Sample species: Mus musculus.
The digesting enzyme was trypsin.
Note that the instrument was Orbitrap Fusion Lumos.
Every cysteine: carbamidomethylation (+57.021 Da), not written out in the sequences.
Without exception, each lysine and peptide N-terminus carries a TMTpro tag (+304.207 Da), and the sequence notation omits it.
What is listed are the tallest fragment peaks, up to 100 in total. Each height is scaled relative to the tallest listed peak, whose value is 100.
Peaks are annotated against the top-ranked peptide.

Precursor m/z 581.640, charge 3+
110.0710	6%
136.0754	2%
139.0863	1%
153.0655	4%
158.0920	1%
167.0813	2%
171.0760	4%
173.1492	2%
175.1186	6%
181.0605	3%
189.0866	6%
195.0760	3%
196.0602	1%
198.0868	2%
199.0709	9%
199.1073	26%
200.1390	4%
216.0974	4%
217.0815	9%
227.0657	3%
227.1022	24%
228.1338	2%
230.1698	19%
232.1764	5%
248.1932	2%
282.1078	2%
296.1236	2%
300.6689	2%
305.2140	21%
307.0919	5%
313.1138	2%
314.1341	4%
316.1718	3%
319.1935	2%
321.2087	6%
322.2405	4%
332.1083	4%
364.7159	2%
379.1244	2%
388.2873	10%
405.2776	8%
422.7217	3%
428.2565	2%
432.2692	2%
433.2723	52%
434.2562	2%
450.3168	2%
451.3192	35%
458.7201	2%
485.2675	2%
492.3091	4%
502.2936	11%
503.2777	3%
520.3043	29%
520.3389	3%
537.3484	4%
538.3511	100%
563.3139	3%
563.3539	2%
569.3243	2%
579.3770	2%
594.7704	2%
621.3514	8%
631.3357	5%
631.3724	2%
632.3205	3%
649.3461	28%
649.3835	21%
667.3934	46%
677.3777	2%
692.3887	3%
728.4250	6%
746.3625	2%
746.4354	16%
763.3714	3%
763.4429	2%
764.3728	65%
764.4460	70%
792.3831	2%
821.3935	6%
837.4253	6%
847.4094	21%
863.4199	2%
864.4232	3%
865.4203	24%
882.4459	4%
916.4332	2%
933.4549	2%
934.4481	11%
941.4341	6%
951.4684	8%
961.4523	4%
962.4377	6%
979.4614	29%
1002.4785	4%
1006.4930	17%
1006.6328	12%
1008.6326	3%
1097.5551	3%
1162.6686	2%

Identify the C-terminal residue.
Lysine [K].

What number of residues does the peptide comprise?
The peptide has 10 residues.

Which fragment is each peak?
451.32  y1 +K
538.35  y2 +S
667.39  y3 +E
764.45  y4 +P
433.27  b1 +Q
520.30  b2 +S
649.35  b3 +E
764.37  b4 +D
865.42  b5 +T
979.46  b6 +N
520.34  y2-18
649.38  y3-18
746.44  y4-18
502.29  b2-18
503.28  b2-17
631.34  b3-18
632.32  b3-17
746.36  b4-18
847.41  b5-18
961.45  b6-18
962.44  b6-17
405.28  a1
492.31  a2
621.35  a3
837.43  a5
951.47  a6
189.09  internal SE-28
198.09  internal TN-18
199.07  internal SE-18
199.11  internal PE-28
216.10  internal TN
217.08  internal SE
227.10  internal PE
296.12  internal PES-18
314.13  internal PES
332.11  internal SED
305.21  cleaved tag

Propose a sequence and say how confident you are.
QSEDTNPESK (confident, 99%)

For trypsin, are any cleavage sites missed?
There are none.

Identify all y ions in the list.
y1, y2, y3 and y4.